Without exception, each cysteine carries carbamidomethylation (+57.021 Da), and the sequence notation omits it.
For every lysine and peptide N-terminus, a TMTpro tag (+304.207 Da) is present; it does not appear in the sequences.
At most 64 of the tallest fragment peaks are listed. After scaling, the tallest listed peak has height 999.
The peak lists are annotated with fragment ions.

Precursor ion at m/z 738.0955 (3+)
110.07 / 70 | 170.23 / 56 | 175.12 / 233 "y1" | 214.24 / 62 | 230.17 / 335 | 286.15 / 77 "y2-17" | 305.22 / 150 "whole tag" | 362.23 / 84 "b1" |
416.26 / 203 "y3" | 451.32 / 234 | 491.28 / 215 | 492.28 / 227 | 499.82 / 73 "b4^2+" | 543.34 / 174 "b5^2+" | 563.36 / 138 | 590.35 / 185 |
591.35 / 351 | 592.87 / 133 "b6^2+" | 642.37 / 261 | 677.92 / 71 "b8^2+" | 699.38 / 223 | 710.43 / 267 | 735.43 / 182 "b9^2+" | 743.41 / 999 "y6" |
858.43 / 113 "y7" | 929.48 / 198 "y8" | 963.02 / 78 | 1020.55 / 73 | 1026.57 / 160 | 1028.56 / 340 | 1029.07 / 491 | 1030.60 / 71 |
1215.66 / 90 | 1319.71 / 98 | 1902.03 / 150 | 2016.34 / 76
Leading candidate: GKGFSVVADTPELQR
Estimated probability: 0.99
Mods: only the fixed ones; Formula: C86[13C]14H164N22[15N]4O29; Calculated monoisotopic mass: 2211.2509 Da; Precursor error: +6.2 ppm; Share of listed intensity explained: 39%; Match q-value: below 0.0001; Source protein: LIM and SH3 domain protein 1 (Lasp1, Q61792); Precursor neutral mass: 2211.265 Da; Order not fixed by the main ion series: K2-F4, T10-E12, L13-Q14

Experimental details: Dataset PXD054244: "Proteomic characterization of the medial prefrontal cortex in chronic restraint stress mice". The sample originates from Mus musculus. Recorded for this sample: material: medial prefrontal cortex. The protease here was trypsin. The mass spectrometer was Orbitrap Fusion Lumos.